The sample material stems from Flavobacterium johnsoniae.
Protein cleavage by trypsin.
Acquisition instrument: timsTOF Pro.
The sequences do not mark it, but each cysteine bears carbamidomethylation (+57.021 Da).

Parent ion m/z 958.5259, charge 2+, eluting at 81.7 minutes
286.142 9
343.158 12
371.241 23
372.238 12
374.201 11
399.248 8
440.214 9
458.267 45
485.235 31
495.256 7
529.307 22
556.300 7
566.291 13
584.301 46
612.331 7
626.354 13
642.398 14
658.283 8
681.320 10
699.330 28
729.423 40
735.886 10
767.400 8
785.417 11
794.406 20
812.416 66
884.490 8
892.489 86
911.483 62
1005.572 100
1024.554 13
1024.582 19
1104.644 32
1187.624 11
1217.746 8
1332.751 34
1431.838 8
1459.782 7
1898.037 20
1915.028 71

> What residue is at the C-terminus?
R, arginine.

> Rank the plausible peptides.
ADLGQVDLVIYSLASPVR 0.99

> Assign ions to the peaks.
1005.572 y9, 892.489 y8, 812.416 b8, 911.483 b9, 584.301 b6, 458.267 y4, 729.423 y7, 1332.751 y12, 1104.644 y10, 485.235 b5, 699.330 b7, 371.241 y3, 529.307 y5, 794.406 b8-H2O, 642.398 y6, 1024.554 b10, 566.291 b6-H2O, 343.158 QVD internal, 1187.624 b11, 681.320 b7-H2O, 286.142 DLG internal, 1431.838 y13, 1217.746 y11